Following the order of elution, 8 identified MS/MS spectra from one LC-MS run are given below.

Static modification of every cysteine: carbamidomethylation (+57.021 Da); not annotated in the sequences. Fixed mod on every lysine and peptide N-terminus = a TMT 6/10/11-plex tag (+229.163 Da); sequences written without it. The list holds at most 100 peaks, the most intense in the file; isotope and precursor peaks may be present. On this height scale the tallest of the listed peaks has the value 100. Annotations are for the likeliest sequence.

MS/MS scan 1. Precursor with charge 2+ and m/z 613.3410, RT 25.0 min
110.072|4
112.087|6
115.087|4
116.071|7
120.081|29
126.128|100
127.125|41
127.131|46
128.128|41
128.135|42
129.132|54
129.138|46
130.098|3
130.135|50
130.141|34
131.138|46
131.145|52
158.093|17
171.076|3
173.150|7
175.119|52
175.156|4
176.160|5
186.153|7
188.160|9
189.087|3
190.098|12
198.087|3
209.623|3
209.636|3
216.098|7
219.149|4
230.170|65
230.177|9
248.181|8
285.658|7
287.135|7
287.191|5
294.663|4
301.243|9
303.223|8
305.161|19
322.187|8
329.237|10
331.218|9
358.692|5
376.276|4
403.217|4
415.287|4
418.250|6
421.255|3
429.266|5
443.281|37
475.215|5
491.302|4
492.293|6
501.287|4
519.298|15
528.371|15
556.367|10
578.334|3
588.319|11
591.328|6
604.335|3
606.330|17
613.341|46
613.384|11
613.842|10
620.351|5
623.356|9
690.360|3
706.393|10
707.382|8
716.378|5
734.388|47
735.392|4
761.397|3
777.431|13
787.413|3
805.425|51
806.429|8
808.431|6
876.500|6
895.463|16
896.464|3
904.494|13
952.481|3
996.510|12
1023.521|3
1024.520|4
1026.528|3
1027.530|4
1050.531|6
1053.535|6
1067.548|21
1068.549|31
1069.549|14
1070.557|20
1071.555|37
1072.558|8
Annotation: R-17 immonium = 112.087, F immonium = 120.081, reporter = 126.128, reporter = 127.125, reporter = 127.131, reporter = 128.128, reporter = 128.135, reporter = 129.132, reporter = 129.138, reporter = 130.135, reporter = 130.141, reporter = 131.138, reporter = 131.145, y1-17 = 158.093, internal ST-18 = 171.076, y1 = 175.119, internal ST = 189.087, internal SQ-18 = 198.087, internal SQ = 216.098, intact tag = 230.170, internal SQA = 287.135, a1 = 303.223, y2-17 = 305.161, y2 = 322.187, b1 = 331.218, b2 = 418.250, y3 = 421.255, a3 = 491.302, y4 = 492.293, b3-18 = 501.287, b3 = 519.298, a4 = 578.334, b4-18 = 588.319, precursor-18^2+ = 604.335, b4 = 606.330, precursor^2+ = 613.341, precursor^2+ 13C = 613.842, y5 = 620.351, y6-17 = 690.360, a5 = 706.393, y6 = 707.382, b5-18 = 716.378, b5 = 734.388, b5 13C = 735.392, a6 = 777.431, b6-18 = 787.413, b6 = 805.425, b6 13C = 806.429, y7 = 808.431, a7 = 876.500, y8 = 895.463, y8 13C = 896.464, b7 = 904.494
Call: TSTSQAVFR, very strong
Calculated monoisotopic mass: 1224.6665 Da | Intensity explained: 73% | Protein: Aspartate--tRNA ligase, cytoplasmic (DARS1, P14868) | Order taken from the database: none

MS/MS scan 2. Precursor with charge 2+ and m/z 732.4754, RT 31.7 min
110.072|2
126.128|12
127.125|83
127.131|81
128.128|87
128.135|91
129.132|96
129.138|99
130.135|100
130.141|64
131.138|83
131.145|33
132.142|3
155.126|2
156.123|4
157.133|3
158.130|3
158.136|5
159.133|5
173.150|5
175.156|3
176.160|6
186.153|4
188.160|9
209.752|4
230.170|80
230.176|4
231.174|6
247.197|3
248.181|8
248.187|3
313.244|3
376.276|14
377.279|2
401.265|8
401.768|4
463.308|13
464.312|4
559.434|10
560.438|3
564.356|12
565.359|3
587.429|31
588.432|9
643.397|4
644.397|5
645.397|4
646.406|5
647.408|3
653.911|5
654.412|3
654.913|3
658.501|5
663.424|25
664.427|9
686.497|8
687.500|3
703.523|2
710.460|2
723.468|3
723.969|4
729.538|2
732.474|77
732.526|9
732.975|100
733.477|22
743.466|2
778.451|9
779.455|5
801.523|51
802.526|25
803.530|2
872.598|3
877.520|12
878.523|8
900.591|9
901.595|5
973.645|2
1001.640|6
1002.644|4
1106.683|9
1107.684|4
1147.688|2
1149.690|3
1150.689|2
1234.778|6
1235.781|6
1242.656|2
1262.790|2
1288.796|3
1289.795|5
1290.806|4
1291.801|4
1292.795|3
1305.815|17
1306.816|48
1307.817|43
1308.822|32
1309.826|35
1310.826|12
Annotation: reporter = 126.128, reporter = 127.125, reporter = 127.131, reporter = 128.128, reporter = 128.135, reporter = 129.132, reporter = 129.138, reporter = 130.135, reporter = 130.141, reporter = 131.138, reporter = 131.145, reporter 13C = 132.142, intact tag = 230.170, intact tag 13C = 231.174, y1 = 376.276, y1 13C = 377.279, y2 = 463.308, y2 13C = 464.312, a1 = 559.434, a1 13C = 560.438, y3 = 564.356, y3 13C = 565.359, b1 = 587.429, b1 13C = 588.432, a2 = 658.501, y4 = 663.424, y4 13C = 664.427, b2 = 686.497, b2 13C = 687.500, precursor-18^2+ = 723.468, precursor-18^2+ 13C = 723.969, precursor^2+ = 732.474, precursor^2+ 13C = 732.975, precursor^2+ 13C2 = 733.477, y5 = 778.451, y5 13C = 779.455, b3 = 801.523, b3 13C = 802.526, b3 13C2 = 803.530, a4 = 872.598, y6 = 877.520, y6 13C = 878.523, b4 = 900.591, b4 13C = 901.595, a5 = 973.645, b5 = 1001.640, b5 13C = 1002.644
Call: KVDVTSK, very strong
Calculated monoisotopic mass: 1462.9328 Da | Intensity explained: 79% | Protein: Endophilin-A2 (SH3GL1, Q99961) | Order taken from the database: none

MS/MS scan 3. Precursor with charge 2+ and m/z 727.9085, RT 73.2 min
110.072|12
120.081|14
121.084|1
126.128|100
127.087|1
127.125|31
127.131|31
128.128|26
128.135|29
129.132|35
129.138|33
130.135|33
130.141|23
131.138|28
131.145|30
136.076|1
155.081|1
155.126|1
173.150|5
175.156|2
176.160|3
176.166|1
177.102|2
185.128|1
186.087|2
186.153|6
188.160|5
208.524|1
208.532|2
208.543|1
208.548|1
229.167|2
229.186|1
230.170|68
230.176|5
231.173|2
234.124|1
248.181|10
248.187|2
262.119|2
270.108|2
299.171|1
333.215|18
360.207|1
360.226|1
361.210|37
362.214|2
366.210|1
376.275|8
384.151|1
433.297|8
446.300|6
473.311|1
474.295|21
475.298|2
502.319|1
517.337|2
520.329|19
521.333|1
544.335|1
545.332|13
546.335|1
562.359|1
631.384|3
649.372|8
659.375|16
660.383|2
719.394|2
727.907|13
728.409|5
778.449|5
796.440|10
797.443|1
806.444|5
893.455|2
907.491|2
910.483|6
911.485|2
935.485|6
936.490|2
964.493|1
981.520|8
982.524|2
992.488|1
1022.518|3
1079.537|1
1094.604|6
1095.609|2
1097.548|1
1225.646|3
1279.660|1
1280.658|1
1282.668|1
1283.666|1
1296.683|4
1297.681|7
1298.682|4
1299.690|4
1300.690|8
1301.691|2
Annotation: F immonium = 120.081, F immonium 13C = 121.084, reporter = 126.128, reporter = 127.125, reporter = 127.131, reporter = 128.128, reporter = 128.135, reporter = 129.132, reporter = 129.138, reporter = 130.135, reporter = 130.141, reporter = 131.138, reporter = 131.145, internal LA = 185.128, internal AN = 186.087, intact tag = 230.170, intact tag 13C = 231.173, internal NF-28 = 234.124, internal NF = 262.119, internal LAN = 299.171, a1 = 333.215, b1 = 361.210, b1 13C = 362.214, y1 = 376.275, y2 = 433.297, a2 = 446.300, b2 = 474.295, b2 13C = 475.298, y3-18 = 502.319, a3 = 517.337, y3 = 520.329, y3 13C = 521.333, b3 = 545.332, b3 13C = 546.335, a4 = 631.384, y4 = 649.372, b4 = 659.375, b4 13C = 660.383, precursor-17^2+ = 719.394, precursor^2+ = 727.907, precursor^2+ 13C = 728.409, a5 = 778.449, y5 = 796.440, y5 13C = 797.443, b5 = 806.444, y6-17 = 893.455, a6 = 907.491, y6 = 910.483, y6 13C = 911.485, b6 = 935.485, b6 13C = 936.490, y7-17 = 964.493, y7 = 981.520, y7 13C = 982.524, b7 = 1022.518, b8 = 1079.537, y8 = 1094.604, y8 13C = 1095.609
Call: MLANFESGK, very strong
Calculated monoisotopic mass: 1453.8005 Da | Intensity explained: 87% | Protein: Probable ATP-dependent RNA helicase DDX23 (DDX23, Q9BUQ8) | Order taken from the database: none

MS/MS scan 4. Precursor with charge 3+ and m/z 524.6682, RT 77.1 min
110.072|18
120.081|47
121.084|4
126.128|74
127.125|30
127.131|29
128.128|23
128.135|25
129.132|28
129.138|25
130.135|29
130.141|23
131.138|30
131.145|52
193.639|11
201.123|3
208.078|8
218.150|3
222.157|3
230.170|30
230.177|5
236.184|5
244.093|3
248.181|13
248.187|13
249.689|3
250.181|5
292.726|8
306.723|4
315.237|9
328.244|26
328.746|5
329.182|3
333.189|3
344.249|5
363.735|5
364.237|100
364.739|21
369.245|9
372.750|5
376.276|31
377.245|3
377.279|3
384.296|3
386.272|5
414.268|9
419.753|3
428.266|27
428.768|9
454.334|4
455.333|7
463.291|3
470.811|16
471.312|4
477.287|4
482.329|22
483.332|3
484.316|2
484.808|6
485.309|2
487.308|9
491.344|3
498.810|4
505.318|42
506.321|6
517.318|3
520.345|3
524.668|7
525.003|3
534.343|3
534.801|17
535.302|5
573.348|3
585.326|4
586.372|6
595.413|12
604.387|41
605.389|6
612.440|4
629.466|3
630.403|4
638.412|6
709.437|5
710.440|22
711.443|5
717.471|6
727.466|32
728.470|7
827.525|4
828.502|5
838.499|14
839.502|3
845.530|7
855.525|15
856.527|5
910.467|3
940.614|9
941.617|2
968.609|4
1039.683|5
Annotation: reporter = 126.128, reporter = 127.125, reporter = 127.131, reporter = 128.128, reporter = 128.135, reporter = 129.132, reporter = 129.138, reporter = 130.135, reporter = 130.141, reporter = 131.138, reporter = 131.145, b1^2+ = 193.639, intact tag = 230.170, internal DQ = 244.093, b2^2+ = 250.181, b3^2+ = 306.723, b4^2+ = 364.237, b4^2+ 13C = 364.739, y1 = 376.276, y1 13C = 377.279, b1 = 386.272, b5-17^2+ = 419.753, b5^2+ = 428.266, b5^2+ 13C = 428.768, b2-17 = 482.329, b2-17 13C = 483.332, b6^2+ = 484.808, b6^2+ 13C = 485.309, y2-18 = 487.308, y2 = 505.318, y2 13C = 506.321, precursor^3+ = 524.668, precursor^3+ 13C = 525.003, b7^2+ = 534.343, y3-18 = 586.372, b3-17 = 595.413, y3 = 604.387, y3 13C = 605.389, b3 = 612.440, b4-17 = 710.440, b4-17 13C = 711.443, y4 = 717.471, b4 = 727.466, b4 13C = 728.470, y5-18 = 827.525, y5-17 = 828.502, b5-17 = 838.499, b5-17 13C = 839.502, y5 = 845.530, b5 = 855.525, b5 13C = 856.527, a6 = 940.614, a6 13C = 941.617, b6 = 968.609
Call: RLLDQIVEK, very strong
Calculated monoisotopic mass: 1570.9812 Da | Intensity explained: 74% | Protein: Far upstream element-binding protein 1 (FUBP1, Q96AE4) | Order taken from the database: none

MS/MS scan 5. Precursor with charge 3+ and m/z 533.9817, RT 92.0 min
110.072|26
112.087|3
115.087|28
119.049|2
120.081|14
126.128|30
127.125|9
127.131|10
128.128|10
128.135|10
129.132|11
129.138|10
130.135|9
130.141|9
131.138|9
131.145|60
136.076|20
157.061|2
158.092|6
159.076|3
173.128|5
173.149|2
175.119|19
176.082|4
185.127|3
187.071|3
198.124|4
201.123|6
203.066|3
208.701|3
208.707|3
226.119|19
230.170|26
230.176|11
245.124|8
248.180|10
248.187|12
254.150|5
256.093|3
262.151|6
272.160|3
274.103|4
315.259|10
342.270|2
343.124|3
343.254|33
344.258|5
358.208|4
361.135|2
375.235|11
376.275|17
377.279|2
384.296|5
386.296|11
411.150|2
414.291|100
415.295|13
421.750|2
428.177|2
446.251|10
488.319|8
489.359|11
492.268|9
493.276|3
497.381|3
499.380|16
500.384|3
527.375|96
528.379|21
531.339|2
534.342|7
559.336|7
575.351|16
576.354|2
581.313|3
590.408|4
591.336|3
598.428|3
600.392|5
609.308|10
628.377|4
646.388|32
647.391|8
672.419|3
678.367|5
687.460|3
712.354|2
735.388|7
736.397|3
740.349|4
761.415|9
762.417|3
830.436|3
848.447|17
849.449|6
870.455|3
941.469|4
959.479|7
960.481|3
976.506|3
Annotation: R-17 immonium = 112.087, reporter = 126.128, reporter = 127.125, reporter = 127.131, reporter = 128.128, reporter = 128.135, reporter = 129.132, reporter = 129.138, reporter = 130.135, reporter = 130.141, reporter = 131.138, reporter = 131.145, y1-17 = 158.092, internal AS = 159.076, internal SL-28 = 173.128, y1 = 175.119, internal AL = 185.127, internal DA = 187.071, internal PQ-28 = 198.124, internal SL = 201.123, internal SD = 203.066, internal PQ = 226.119, intact tag = 230.170, y2-17 = 245.124, internal ASL-18 = 254.150, internal SDA-18 = 256.093, y2 = 262.151, internal ASL = 272.160, internal SDA = 274.103, a1 = 315.259, b1 = 343.254, b1 13C = 344.258, y3-17 = 358.208, internal SDAS = 361.135, y3 = 375.235, a2 = 386.296, b2 = 414.291, b2 13C = 415.295, internal PQSD = 428.177, y4 = 488.319, a3 = 499.380, a3 13C = 500.384, b3 = 527.375, b3 13C = 528.379, y5 = 575.351, y5 13C = 576.354, y6-18 = 628.377, y6 = 646.388, y6 13C = 647.391, y7 = 761.415, y7 13C = 762.417, y8-18 = 830.436, y8 = 848.447, y8 13C = 849.449, y9-17 = 959.479, y9-17 13C = 960.481, y9 = 976.506
Call: LALPQSDASLLSR, very strong
Calculated monoisotopic mass: 1598.9195 Da | Intensity explained: 73% | Protein: HEAT repeat-containing protein 1 (HEATR1, Q9H583) | Order taken from the database: none

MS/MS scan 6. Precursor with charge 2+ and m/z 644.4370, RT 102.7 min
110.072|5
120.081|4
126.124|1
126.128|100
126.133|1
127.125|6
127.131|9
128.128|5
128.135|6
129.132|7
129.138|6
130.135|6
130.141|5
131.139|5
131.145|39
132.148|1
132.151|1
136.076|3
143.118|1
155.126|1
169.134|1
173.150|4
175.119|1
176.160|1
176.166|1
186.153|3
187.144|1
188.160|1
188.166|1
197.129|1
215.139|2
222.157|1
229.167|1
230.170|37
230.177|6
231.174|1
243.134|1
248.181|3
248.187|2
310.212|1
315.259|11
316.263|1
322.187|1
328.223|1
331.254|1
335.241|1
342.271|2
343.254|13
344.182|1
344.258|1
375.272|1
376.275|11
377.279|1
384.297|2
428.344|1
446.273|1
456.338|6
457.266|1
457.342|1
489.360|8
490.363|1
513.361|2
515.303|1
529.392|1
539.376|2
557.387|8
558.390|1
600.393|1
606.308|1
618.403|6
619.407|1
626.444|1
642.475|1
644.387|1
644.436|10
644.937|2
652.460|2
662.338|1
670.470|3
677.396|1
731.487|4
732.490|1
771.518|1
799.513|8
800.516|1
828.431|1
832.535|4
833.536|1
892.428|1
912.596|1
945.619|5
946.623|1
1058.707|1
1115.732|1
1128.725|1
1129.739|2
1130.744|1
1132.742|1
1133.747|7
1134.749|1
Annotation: reporter = 126.124, reporter = 126.128, reporter = 126.133, reporter = 127.125, reporter = 127.131, reporter = 128.128, reporter = 128.135, reporter = 129.132, reporter = 129.138, reporter = 130.135, reporter = 130.141, reporter = 131.139, reporter = 131.145, reporter 13C = 132.148, internal LT-28 = 187.144, internal LT-18 = 197.129, internal LT = 215.139, intact tag = 230.170, intact tag 13C = 231.174, internal IE = 243.134, internal LTI-18 = 310.212, a1 = 315.259, a1 13C = 316.263, internal LTI = 328.223, b1 = 343.254, internal TIE = 344.182, b1 13C = 344.258, y1 = 376.275, y1 13C = 377.279, a2 = 428.344, b2 = 456.338, internal LTIE = 457.266, b2 13C = 457.342, y2 = 489.360, y2 13C = 490.363, a3 = 529.392, b3-18 = 539.376, b3 = 557.387, b3 13C = 558.390, y3-18 = 600.393, y3 = 618.403, y3 13C = 619.407, a4 = 642.475, precursor^2+ = 644.436, precursor^2+ 13C = 644.937, b4-18 = 652.460, b4 = 670.470, y4 = 731.487, y4 13C = 732.490, a5 = 771.518, b5 = 799.513, b5 13C = 800.516, y5 = 832.535, y5 13C = 833.536, b6 = 912.596, y6 = 945.619, y6 13C = 946.623
Call: ILTIEIK, very strong
Calculated monoisotopic mass: 1286.8579 Da | Intensity explained: 84% | Protein: DnaJ homolog subfamily B member 4 (DNAJB4, Q9UDY4) | Order taken from the database: none

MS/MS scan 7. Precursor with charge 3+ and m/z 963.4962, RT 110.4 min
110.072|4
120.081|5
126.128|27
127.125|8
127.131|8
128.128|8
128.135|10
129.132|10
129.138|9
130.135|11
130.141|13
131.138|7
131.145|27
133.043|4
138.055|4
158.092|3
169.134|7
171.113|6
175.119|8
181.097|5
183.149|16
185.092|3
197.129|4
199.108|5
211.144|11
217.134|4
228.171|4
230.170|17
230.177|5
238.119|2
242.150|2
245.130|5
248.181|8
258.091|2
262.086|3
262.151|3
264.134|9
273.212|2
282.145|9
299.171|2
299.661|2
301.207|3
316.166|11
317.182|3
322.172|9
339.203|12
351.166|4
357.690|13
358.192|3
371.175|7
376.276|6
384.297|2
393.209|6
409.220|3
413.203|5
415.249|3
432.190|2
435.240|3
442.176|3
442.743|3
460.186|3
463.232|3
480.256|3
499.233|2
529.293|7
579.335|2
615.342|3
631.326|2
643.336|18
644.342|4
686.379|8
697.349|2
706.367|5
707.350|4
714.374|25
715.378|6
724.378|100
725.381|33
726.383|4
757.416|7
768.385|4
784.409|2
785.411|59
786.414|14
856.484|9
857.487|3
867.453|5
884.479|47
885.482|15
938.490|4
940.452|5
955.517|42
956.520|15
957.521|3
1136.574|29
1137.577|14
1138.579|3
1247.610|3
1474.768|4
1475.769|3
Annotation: F immonium = 120.081, reporter = 126.128, reporter = 127.125, reporter = 127.131, reporter = 128.128, reporter = 128.135, reporter = 129.132, reporter = 129.138, reporter = 130.135, reporter = 130.141, reporter = 131.138, reporter = 131.145, C(cam) immonium = 133.043, y1-17 = 158.092, internal PV-28 = 169.134, internal AV = 171.113, y1 = 175.119, internal PT-18 = 181.097, internal PL-28 = 183.149, internal PV = 197.129, internal PT = 199.108, internal PL = 211.144, internal PF-28 = 217.134, intact tag = 230.170, internal LQ = 242.150, internal PF = 245.130, internal CP = 258.091, internal TC = 262.086, y2 = 262.151, a1 = 273.212, b1 = 301.207, internal PFA = 316.166, internal PLQ = 339.203, internal CPL = 371.175, y3 = 409.220, internal PVTD = 413.203, b2 = 415.249, internal PTTC = 460.186, y4-17 = 463.232, y4 = 480.256, internal CPLQ = 499.233, b3 = 529.293, a4 = 615.342, b4 = 643.336, b4 13C = 644.342, a5 = 686.379, b5-17 = 697.349, y6-18 = 706.367, y6-17 = 707.350, b5 = 714.374, b5 13C = 715.378, y6 = 724.378, y6 13C = 725.381, y6 13C2 = 726.383, a6 = 757.416, b6-17 = 768.385, b6 = 785.411, b6 13C = 786.414, a7 = 856.484, a7 13C = 857.487, b7-17 = 867.453, b7 = 884.479, b7 13C = 885.482, b8-17 = 938.490, y8 = 940.452, b8 = 955.517, b8 13C = 956.520, b8 13C2 = 957.521, y10 = 1136.574, y10 13C = 1137.577, y10 13C2 = 1138.579, y11-17 = 1247.610, y13 = 1474.768, y13 13C = 1475.769
Call: ANNNAAVAPTTCPLQPVTDPFAFSR, very strong
Calculated monoisotopic mass: 2887.4490 Da | Intensity explained: 87% | Protein: Protein transport protein Sec16A (SEC16A, O15027) | Order taken from the database: P9-C12, P13-Q15, P16-V17, T18-D19, P20-F21

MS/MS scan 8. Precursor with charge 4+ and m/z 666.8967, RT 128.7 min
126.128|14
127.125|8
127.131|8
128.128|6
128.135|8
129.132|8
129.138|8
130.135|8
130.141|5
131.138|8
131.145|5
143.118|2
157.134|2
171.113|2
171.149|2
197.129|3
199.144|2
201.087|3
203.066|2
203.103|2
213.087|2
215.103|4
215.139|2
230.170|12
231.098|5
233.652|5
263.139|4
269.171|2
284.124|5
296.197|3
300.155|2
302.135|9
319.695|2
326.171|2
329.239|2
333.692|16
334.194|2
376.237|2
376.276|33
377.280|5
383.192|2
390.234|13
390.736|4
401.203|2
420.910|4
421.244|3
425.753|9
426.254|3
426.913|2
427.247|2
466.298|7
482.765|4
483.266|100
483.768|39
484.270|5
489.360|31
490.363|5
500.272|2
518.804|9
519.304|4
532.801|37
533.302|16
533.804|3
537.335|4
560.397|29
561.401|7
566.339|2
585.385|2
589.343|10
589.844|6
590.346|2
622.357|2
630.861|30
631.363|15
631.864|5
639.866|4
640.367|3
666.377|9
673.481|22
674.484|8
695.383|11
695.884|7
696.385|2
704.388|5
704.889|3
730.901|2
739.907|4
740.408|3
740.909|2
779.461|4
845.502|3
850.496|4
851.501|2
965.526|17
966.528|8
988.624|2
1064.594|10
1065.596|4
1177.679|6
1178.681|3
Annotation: reporter = 126.128, reporter = 127.125, reporter = 127.131, reporter = 128.128, reporter = 128.135, reporter = 129.132, reporter = 129.138, reporter = 130.135, reporter = 130.141, reporter = 131.138, reporter = 131.145, internal AV-28 = 143.118, internal AV = 171.113, internal VV-28 = 171.149, internal LT-18 = 197.129, internal VV = 199.144, internal AE = 201.087, internal DS = 203.066, internal TE-28 = 203.103, internal TE-18 = 213.087, internal DV = 215.103, internal LT = 215.139, intact tag = 230.170, internal TE = 231.098, b2^2+ = 233.652, b3^2+ = 269.171, internal TEA-18 = 284.124, internal LAD = 300.155, internal TEA = 302.135, b1 = 329.239, b4^2+ = 333.692, b4^2+ 13C = 334.194, y1 = 376.276, y1 13C = 377.280, b5^2+ = 390.234, b5^2+ 13C = 390.736, internal TEAV = 401.203, b6^2+ = 425.753, b6^2+ 13C = 426.254, b2 = 466.298, b7^2+ = 483.266, b7^2+ 13C = 483.768, b7^2+ 13C2 = 484.270, y2 = 489.360, y2 13C = 490.363, b8^2+ = 532.801, b8^2+ 13C = 533.302, b8^2+ 13C2 = 533.804, b3 = 537.335, y3 = 560.397, y3 13C = 561.401, b9^2+ = 589.343, b9^2+ 13C = 589.844, b9^2+ 13C2 = 590.346, b10-18^2+ = 630.861, b10-18^2+ 13C = 631.363, b10-18^2+ 13C2 = 631.864, b10^2+ = 639.866, b10^2+ 13C = 640.367, y4 = 673.481, y4 13C = 674.484, b11-18^2+ = 695.383, b11-18^2+ 13C = 695.884, b11-18^2+ 13C2 = 696.385, b11^2+ = 704.388, b11^2+ 13C = 704.889, b12-18^2+ = 730.901, b12^2+ = 739.907, b12^2+ 13C = 740.408, b12^2+ 13C2 = 740.909, b5 = 779.461, b6 = 850.496, b6 13C = 851.501, b7 = 965.526, b7 13C = 966.528, y7 = 988.624, b8 = 1064.594, b8 13C = 1065.596, b9 = 1177.679, b9 13C = 1178.681
Call: VHAELADVLTEAVVDSILAIK, very strong
Calculated monoisotopic mass: 2663.5515 Da | Intensity explained: 92% | Protein: T-complex protein 1 subunit zeta (CCT6A, P40227) | Order taken from the database: D15-I17

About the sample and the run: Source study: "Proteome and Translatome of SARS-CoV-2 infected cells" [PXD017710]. The sample was obtained from Homo sapiens. The sample: run type: fraction series; material: cells; fraction: 6. The enzyme used for digestion was trypsin. Mass spectrometer: Q Exactive HF. Fragmentation method: HCD.